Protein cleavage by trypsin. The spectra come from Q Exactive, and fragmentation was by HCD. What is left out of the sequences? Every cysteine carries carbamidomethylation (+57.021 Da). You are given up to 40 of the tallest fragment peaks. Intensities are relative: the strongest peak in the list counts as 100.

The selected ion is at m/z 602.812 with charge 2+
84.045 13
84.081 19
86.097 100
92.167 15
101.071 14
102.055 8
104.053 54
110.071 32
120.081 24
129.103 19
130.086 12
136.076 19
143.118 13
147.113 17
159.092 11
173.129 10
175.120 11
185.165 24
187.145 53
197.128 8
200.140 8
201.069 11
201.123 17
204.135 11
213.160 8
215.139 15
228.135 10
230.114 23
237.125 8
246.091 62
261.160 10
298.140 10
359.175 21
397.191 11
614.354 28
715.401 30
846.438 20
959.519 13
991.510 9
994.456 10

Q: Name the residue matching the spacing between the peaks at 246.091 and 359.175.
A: A gap of 113.084 fits leucine or isoleucine (L/I), residue mass 113.084.

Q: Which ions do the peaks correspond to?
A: imm(L/I) 86.097 | b2 246.091 | imm(M) 104.053 | y7 715.401 | y6 614.354 | b3 359.175 | y8 846.438 | imm(K-NH3) 84.081 | y1-H2O 129.103 | y1 147.113 | y9 959.519 | imm(E-H2O) 84.045 | y1-NH3 130.086 | y2 204.135 | int NL 228.135 | int PEA 298.140 | int NL-CO 200.140 | imm(E) 102.055

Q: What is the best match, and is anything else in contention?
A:
1. MNLMTPEALGK, high

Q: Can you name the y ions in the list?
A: y1, y2, y6, y7, y8 and y9.